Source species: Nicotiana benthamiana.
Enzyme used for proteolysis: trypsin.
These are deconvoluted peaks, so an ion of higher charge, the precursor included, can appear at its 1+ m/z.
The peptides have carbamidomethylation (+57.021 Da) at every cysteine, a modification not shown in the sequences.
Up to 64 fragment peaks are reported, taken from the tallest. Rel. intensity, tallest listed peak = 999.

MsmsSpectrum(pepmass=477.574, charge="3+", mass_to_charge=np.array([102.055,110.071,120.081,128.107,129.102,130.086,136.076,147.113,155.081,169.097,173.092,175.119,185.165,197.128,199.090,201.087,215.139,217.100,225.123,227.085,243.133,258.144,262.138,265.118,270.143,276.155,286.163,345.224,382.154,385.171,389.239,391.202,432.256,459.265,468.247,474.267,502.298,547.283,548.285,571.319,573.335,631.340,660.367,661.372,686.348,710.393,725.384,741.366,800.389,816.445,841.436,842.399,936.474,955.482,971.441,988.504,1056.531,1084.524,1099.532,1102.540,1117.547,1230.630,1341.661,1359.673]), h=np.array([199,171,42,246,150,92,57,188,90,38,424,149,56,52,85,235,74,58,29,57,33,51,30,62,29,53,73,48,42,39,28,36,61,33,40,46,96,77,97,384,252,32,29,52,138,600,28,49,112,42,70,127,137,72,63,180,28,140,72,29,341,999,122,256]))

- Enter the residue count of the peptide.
  A total of 12 residues.

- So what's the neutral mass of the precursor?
  1429.700 Da [(m/z − 1.00728) × 3].

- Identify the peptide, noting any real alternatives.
  AELENERAELEK
Confidence: 99%

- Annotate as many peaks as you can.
  imm E: 102.055
y1-H2O: 129.102
y1-NH3: 130.086
y1: 147.113
a2: 173.092
b2: 201.087
internal EL-CO: 215.139
internal EL-H2O: 225.123
internal EL: 243.133
y2-H2O: 258.144
y2: 276.155
y3: 389.239
b7: 842.399
y8: 988.504
y9-H2O: 1099.532
y9: 1117.547
y10: 1230.630
y11-H2O: 1341.661
y11: 1359.673

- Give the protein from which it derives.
  Nuclear matrix constituent protein 1-like protein isoform X1 (LOC104233303, A0A1U7X2D8, Nicotiana sylvestris), residues 457 to 468; it is shared, with other genes numbering 1.